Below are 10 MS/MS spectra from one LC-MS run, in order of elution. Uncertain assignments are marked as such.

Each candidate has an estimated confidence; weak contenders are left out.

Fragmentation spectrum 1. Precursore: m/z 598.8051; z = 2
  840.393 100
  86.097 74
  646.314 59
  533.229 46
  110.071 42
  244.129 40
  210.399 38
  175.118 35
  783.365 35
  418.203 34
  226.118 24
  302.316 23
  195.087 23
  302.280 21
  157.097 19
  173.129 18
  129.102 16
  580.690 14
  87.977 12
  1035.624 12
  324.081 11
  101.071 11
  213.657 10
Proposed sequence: VGSIGHIDNER - firm
Marked peaks:
m/z 86.097: imm(L/I)
m/z 110.071: imm(H)
m/z 129.102: a2
m/z 157.097: b2
m/z 175.118: y1
m/z 195.087: internal-GH
m/z 226.118: b3-H2O
m/z 244.129: b3
m/z 418.203: y3
m/z 533.229: y4
m/z 646.314: y5
m/z 783.365: y6
m/z 840.393: y7

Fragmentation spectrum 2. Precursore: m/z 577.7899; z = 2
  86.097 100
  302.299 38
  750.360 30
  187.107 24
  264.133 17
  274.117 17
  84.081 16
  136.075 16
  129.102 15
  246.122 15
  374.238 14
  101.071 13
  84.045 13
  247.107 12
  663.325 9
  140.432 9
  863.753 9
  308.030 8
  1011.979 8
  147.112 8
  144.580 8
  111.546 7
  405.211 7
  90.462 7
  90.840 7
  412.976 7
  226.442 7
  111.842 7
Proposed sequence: QYISSSDNLK - good
Marked peaks:
m/z 84.045: imm(Q-NH3)
m/z 84.081: imm(K-NH3)
m/z 86.097: imm(L/I)
m/z 101.071: a1
m/z 129.102: y1-H2O
m/z 136.075: imm(Y)
m/z 147.112: y1
m/z 264.133: a2
m/z 274.117: b2-H2O
m/z 374.238: y3
m/z 405.211: b3
m/z 663.325: y6
m/z 750.360: y7

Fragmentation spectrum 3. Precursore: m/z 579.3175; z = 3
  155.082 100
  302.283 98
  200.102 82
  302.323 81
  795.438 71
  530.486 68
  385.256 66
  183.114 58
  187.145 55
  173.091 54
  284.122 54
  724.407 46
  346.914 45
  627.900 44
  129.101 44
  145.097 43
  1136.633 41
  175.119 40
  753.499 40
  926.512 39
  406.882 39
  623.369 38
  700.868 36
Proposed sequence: ATEVAQVELATTHPIR - good
Marked peaks:
m/z 145.097: a2
m/z 155.082: b2-H2O
m/z 173.091: b2
m/z 175.119: y1
m/z 200.102: internal-AQ
m/z 284.122: b3-H2O
m/z 385.256: y3
m/z 623.369: y5
m/z 724.407: y6
m/z 795.438: y7
m/z 1136.633: y10

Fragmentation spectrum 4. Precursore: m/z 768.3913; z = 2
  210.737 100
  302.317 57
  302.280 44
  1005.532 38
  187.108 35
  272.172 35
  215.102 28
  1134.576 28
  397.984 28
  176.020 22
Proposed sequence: DVTSQTGYVIAEPR - tentative
Marked peaks:
m/z 187.108: a2
m/z 215.102: b2
m/z 272.172: y2
m/z 1005.532: y9

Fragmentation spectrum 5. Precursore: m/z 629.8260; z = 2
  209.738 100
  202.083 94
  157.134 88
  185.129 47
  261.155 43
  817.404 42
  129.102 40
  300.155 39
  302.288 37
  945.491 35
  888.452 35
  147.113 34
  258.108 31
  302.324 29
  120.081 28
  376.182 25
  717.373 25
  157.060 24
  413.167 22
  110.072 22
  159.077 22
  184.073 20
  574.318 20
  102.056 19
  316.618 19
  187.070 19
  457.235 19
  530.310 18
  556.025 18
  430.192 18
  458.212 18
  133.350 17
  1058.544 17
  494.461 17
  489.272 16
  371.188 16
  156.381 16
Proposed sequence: LADAAGWVDVNK - firm
Marked peaks:
m/z 129.102: y1-H2O
m/z 147.113: y1
m/z 157.134: a2
m/z 185.129: b2
m/z 258.108: internal-ADA
m/z 261.155: y2
m/z 300.155: b3
m/z 371.188: b4
m/z 457.235: y4-H2O
m/z 574.318: y5
m/z 817.404: y7
m/z 888.452: y8

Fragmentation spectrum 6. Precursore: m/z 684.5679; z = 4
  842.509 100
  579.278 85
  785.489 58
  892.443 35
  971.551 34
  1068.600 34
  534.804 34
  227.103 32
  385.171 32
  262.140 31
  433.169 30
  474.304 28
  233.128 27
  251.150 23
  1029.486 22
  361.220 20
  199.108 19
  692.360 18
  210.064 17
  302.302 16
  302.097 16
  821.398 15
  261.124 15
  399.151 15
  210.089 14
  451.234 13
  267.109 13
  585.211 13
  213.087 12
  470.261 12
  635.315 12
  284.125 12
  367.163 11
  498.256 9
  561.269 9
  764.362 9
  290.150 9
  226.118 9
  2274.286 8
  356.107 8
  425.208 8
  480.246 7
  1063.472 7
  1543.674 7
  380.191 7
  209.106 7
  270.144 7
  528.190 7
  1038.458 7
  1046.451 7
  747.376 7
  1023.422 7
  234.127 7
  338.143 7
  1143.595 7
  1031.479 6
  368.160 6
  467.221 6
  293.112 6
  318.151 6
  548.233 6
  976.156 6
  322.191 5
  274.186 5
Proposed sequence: YPATDIHETSEGYELHAELPGYDK - good
Marked peaks:
m/z 233.128: a2
m/z 261.124: b2
m/z 262.140: y2
m/z 270.144: internal-PAT
m/z 338.143: internal-HAE
m/z 380.191: internal-IHE
m/z 385.171: internal-PATD
m/z 425.208: y3
m/z 433.169: internal-PGYD
m/z 467.221: internal-TDIH
m/z 498.256: internal-PATDI
m/z 548.233: b5
m/z 561.269: y5-H2O
m/z 579.278: y5
m/z 635.315: internal-PATDIH
m/z 692.360: y6
m/z 821.398: y7
m/z 892.443: y8
m/z 1029.486: y9

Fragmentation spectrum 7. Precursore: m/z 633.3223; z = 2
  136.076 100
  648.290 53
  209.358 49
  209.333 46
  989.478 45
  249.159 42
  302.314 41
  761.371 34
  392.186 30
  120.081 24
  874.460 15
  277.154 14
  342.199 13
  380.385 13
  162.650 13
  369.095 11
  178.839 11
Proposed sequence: YLDLLGEETGR - good
Marked peaks:
m/z 136.076: imm(Y)
m/z 249.159: a2
m/z 277.154: b2
m/z 342.199: internal-LDL
m/z 392.186: b3
m/z 648.290: y6
m/z 761.371: y7
m/z 874.460: y8
m/z 989.478: y9

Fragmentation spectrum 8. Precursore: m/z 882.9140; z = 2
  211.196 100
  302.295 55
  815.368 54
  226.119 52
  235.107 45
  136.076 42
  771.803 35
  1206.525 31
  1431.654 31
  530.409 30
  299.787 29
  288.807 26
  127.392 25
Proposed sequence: YAVPQEVYEYYNAR - good
Marked peaks:
m/z 136.076: imm(Y)
m/z 235.107: b2
m/z 815.368: y6
m/z 1206.525: y9
m/z 1431.654: y11

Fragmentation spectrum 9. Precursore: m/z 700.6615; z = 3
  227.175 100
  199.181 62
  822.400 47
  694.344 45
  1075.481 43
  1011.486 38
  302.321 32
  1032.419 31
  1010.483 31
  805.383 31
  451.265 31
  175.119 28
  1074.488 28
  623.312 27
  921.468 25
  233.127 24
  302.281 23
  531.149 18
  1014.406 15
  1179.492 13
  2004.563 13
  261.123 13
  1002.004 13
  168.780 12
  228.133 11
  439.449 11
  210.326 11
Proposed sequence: HSFTLTDDDFVQAGDLYR - good
Marked peaks:
m/z 175.119: y1
m/z 451.265: y3
m/z 623.312: y5
m/z 694.344: y6
m/z 805.383: y7-NH3
m/z 822.400: y7
m/z 921.468: y8
m/z 1014.406: b9-H2O
m/z 1032.419: b9
m/z 1179.492: b10

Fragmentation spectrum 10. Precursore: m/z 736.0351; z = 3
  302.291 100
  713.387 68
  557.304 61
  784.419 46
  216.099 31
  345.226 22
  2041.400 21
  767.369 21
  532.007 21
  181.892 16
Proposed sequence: TNNVQNIFTNEFAGVPDVAR - good
Marked peaks:
m/z 216.099: b2
m/z 345.226: y3
m/z 557.304: y5
m/z 713.387: y7
m/z 767.369: b7-NH3
m/z 784.419: y8

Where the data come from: The study's record names Hordeum vulgare and Rhizopus arrhizus. Recorded for this sample: treatment: solid-state fermentation with Rhizopus oryzae; material: brewer's spent grain. The digestion used trypsin. Instrument and fragmentation method: Q Exactive HF, HCD.